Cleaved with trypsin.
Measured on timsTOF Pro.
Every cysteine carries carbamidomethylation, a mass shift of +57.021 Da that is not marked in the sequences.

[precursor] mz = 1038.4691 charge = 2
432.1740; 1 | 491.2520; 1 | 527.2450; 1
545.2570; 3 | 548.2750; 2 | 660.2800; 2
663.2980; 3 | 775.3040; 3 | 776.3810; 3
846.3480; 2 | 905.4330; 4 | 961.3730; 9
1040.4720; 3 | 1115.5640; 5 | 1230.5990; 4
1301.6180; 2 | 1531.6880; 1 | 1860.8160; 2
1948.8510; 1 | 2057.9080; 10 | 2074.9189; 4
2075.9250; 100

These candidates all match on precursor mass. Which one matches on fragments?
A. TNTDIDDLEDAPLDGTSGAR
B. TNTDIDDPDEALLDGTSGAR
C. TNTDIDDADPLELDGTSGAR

C fits best.

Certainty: almost certain
Fragment assignments: 432.1740 is b4 | 491.2520 is y5 | 527.2450 is b5-H2O | 545.2570 is b5 | 548.2750 is y6 | 660.2800 is b6 | 663.2980 is y7 | 775.3040 is b7 | 776.3810 is y8 | 846.3480 is b8 | 905.4330 is y9 | 961.3730 is b9 | 1115.5640 is y11 | 1230.5990 is y12 | 1301.6180 is y13 | 1531.6880 is y15 | 1860.8160 is y18 | 2075.9250 is p